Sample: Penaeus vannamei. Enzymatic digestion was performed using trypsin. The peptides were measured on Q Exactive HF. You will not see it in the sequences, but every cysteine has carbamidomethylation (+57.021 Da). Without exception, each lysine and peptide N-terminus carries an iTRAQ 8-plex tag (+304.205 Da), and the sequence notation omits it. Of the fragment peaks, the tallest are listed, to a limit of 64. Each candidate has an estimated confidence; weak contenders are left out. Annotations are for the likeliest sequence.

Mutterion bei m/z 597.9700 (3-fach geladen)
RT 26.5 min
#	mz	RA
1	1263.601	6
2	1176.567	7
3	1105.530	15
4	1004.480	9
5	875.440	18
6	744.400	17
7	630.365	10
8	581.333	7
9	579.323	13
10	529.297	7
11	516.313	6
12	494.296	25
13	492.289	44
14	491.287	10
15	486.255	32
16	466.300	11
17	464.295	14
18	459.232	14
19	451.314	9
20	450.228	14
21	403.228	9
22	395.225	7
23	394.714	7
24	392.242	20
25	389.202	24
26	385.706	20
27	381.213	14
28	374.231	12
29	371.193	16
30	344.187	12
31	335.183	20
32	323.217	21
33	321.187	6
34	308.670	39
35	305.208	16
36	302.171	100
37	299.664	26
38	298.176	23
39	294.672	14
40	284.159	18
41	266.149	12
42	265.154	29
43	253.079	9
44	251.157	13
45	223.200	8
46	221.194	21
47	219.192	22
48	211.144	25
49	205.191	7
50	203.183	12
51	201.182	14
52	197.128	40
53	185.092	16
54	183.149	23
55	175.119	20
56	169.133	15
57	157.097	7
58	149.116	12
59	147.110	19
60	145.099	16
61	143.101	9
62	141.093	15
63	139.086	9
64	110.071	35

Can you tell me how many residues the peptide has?
Number of residues: 13.

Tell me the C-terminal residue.
R = arginine.

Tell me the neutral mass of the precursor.
Neutral mass: 1790.888 Da; formula: (m/z − 1.00728) × 3.

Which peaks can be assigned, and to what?
110.071,imm. H
175.119,y1
265.154,b2++
299.664,b3-H2O++
308.670,b3++
335.183,b4-H2O++
344.187,b4++
385.706,b5-H2O++
392.242,b1
394.714,b5++
403.228,y3
450.228,b6-H2O++
459.232,b6++
516.313,y4
529.297,b2
630.365,y5
744.400,y6
875.440,y7
1004.480,y8
1105.530,y9
1176.567,y10
1263.601,y11

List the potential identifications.
#1 SHSATEMNNLVER - 0.99

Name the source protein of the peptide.
Heat shock protein (C7M84_002199, A0A3R7MCL9), residues 275 to 287.

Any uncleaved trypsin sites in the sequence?
No missed cleavages.